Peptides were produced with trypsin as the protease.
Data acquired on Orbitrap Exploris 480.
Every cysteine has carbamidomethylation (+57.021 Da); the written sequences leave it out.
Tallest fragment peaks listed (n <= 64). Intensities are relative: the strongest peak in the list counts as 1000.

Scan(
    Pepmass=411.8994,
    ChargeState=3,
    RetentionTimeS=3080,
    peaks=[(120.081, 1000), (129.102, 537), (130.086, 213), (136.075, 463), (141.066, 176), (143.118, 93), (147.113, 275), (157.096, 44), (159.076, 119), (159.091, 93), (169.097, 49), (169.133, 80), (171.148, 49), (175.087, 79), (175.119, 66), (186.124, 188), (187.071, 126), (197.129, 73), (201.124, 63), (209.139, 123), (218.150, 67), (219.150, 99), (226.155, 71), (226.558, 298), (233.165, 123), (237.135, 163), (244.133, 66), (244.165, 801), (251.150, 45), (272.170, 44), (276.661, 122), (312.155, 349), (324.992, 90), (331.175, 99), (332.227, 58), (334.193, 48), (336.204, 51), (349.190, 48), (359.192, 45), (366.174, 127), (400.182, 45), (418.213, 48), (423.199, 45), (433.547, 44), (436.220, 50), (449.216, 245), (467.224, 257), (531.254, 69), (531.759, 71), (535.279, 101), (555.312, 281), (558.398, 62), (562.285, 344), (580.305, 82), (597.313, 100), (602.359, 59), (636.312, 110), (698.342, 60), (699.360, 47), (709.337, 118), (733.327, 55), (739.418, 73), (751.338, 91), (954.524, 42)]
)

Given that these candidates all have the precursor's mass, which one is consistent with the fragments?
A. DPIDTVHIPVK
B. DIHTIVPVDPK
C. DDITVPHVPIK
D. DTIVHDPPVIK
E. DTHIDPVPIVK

B

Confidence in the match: 99%
What each peak is: y1 = 147.113 | y2 = 244.165 | y3 = 359.192 | y5 = 555.312 | b3 = 366.174 | b4 = 467.224 | b5 = 580.305 | y1-H2O = 129.102 | y1-NH3 = 130.086 | y2-H2O = 226.155 | b4-H2O = 449.216 | a2 = 201.124 | internal PVD = 312.155